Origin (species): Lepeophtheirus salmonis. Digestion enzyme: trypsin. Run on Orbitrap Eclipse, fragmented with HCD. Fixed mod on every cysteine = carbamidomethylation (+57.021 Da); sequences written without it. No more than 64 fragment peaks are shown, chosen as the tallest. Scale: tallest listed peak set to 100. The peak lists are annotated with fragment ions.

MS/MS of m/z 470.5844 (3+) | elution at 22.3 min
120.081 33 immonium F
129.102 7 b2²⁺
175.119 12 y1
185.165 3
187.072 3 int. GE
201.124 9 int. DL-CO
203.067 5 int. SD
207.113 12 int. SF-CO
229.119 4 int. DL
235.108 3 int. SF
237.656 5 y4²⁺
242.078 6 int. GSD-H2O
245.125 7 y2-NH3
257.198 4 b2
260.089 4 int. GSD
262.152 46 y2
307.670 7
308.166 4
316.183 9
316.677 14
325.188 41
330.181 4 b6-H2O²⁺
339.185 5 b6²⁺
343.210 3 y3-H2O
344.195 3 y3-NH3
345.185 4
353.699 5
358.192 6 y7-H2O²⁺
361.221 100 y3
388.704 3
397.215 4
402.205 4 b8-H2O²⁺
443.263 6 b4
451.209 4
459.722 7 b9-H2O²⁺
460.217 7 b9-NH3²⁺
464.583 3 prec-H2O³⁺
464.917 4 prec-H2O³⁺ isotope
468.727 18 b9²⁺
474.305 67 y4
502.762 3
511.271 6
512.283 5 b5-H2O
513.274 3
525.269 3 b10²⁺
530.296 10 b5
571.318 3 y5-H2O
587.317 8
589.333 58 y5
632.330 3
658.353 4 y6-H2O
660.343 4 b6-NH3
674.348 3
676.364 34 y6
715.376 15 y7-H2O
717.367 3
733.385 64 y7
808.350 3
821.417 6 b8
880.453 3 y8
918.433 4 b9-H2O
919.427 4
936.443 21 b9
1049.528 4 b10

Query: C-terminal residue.
R (arginine).

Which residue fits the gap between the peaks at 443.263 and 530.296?
gap=87.033; residue=serine (S); residue mass=87.032

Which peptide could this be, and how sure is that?
KKGESFGSDLVSR - 99%

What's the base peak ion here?
The peak at m/z 361.221 is assigned to y3, which represents the last 3 residues (VSR), charge 1+.

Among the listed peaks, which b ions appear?
b2, b4, b5, b6, b8, b9 and b10.

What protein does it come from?
Female cement gland peroxidase 2 (A0A649ZUF4), residues 471 to 483; the same sequence is also encoded elsewhere (other genes: 2).